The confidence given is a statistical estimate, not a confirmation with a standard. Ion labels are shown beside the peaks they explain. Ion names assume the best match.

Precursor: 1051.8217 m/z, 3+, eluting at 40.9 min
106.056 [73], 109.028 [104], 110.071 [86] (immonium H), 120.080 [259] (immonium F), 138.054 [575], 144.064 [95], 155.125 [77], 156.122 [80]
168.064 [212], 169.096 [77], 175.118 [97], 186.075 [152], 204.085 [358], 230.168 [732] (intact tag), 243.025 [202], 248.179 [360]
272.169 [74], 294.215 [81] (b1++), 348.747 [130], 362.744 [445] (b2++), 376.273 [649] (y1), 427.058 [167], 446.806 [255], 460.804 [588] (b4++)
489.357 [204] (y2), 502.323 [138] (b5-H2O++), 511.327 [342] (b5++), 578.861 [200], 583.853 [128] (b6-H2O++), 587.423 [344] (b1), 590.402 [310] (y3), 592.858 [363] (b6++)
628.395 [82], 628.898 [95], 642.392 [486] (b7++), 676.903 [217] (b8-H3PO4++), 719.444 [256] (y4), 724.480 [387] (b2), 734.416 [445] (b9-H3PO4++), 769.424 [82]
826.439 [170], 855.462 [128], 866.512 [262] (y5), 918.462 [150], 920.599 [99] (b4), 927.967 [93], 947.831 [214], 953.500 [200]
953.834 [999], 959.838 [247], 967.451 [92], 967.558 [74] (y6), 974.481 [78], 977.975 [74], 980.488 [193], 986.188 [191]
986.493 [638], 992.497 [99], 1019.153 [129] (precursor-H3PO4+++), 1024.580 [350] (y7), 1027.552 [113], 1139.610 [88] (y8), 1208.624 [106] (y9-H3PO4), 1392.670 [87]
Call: [TMT6plex]-K[TMT6plex]HPVTYVS[Phospho]DS[Phospho]DS[Phospho]DGTFETLK[TMT6plex], firm
Theoretical neutral mass: 3152.4366 Da; Mass error: +2.1 ppm; Backbone bonds with an ion: 14 of 19; Protein: Replication factor C subunit 1 isoform X1 (rfc1, A0AC58J0Q5); Residues: 86-105; Observed mass: 3152.443 Da

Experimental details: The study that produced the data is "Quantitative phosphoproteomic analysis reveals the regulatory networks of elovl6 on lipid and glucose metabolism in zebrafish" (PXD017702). In terms of species, the sample is from Danio rerio. Sample details: material: liver; extract: IMAC phosphopeptide enrichment; tmt mix: wild type and elovl6 knockout livers. Protein digestion was performed with trypsin. The spectra come from Q Exactive Plus, and fragmentation was by HCD.